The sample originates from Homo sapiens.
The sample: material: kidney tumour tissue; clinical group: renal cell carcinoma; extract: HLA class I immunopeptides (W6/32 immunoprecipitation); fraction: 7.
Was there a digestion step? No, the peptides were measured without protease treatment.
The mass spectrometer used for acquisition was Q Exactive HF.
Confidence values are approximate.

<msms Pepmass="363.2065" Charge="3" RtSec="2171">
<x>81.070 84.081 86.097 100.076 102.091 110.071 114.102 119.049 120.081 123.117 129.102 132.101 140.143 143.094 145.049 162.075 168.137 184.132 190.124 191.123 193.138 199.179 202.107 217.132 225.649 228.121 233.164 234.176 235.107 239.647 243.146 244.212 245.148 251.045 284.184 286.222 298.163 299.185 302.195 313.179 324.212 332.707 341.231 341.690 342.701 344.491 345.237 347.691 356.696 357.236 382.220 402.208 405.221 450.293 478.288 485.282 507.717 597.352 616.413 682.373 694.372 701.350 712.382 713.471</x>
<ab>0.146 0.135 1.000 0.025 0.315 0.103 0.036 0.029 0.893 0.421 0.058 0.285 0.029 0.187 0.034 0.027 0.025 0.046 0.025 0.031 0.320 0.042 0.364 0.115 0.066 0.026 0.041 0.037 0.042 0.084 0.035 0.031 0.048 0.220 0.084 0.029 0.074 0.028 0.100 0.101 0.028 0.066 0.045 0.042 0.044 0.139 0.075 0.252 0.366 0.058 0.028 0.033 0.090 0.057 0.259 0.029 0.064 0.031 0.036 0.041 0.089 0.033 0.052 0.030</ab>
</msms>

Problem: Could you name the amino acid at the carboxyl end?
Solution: That is leucine or isoleucine (L/I).

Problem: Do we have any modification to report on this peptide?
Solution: No.

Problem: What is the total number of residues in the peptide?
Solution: Residues: 9.

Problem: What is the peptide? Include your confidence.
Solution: RLAHFSPFL (near certain)

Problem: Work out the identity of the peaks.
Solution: 132.10 (y1 +L) | 341.23 (b3 +RLA) | 478.29 (b4 +H) | 239.65 (b4^2) | 313.18 (b5^2 +F) | 712.38 (b6 +S) | 356.70 (b6^2) | 405.22 (b7^2 +P) | 694.37 (b6-18) | 347.69 (b6-18^2) | 450.29 (a4) | 235.11 (int. FS) | 86.10 (immonium L/I) | 110.07 (immonium H) | 120.08 (immonium F)

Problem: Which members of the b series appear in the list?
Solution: b3, b4, b5, b6 and b7.

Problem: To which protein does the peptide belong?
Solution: Na(+)/H(+) exchange regulatory cofactor NHE-RF3 (PDZK1, Q5T2W1), residues 329 to 337; number of other genes with the same peptide: 1.

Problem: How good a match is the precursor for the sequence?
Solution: Calculated m/z 363.2064 implies an error of +0.2 ppm.